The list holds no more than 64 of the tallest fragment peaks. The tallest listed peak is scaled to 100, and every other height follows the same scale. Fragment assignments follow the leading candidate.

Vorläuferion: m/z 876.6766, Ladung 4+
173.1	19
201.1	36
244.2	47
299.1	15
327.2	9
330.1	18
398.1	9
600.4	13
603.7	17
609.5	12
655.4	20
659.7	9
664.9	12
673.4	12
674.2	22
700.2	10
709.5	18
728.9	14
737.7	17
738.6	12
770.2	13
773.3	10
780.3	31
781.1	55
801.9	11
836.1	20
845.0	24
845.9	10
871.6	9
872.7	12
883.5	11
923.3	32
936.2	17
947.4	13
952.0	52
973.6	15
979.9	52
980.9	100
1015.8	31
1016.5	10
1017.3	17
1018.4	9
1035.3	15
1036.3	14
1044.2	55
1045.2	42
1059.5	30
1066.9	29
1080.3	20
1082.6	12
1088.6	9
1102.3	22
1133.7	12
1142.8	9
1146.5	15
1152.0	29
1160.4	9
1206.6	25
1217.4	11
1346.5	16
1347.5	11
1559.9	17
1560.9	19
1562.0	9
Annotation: 244.2 is y2+ +PK, 655.4 is y6+, 883.5 is y8+ +LD, 1133.7 is y10+ +HL, 1559.9 is y14+, 923.3 is y17++ +GVE, 952.0 is y18++ +G, 979.9 is y19++ +G, 1015.8 is y20++ +A, 1044.2 is y21++ +G, 201.1 is b2+ +AE, 330.1 is b3+ +E, 1059.5 is b11+, 1160.4 is b12+ +T, 1217.4 is b13+ +G, 609.5 is b13++, 1346.5 is b14+ +E, 709.5 is b15++ +A, 773.3 is b17++ +GA, 801.9 is b18++ +G, 173.1 is a2+, 845.0 is y15++ or y26+++, 1035.3 is y21-H2O++ or y32+++, 1347.5 is b14+ 13C, 1560.9 is y14+ 13C
Candidates:
  AEEAGEGRGDSTGEAGAGGGVEPSLEHLLDIQGLPK 99%
Modifications: none; Elemental formula: C146H235N43O57; Matched intensity: 44%; Bond coverage: 16 of 35; From protein: Transmembrane and ubiquitin-like domain-containing protein 2 (TMUB2, Q71RG4); Position in protein: 110-145; Organism: Homo sapiens; Residues whose order the peaks leave open: A1-E2, A4-S11, G20-E22, P23-E26, H27-L28, L29-D30, I31-L34, P35-K36

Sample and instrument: Species in the dataset: Homo sapiens and Human coronavirus OC43. Enzyme used for proteolysis: trypsin. Instrument: Orbitrap Fusion Lumos; fragmentation: HCD. MS2 resolution: low (0.5 m/z tolerance).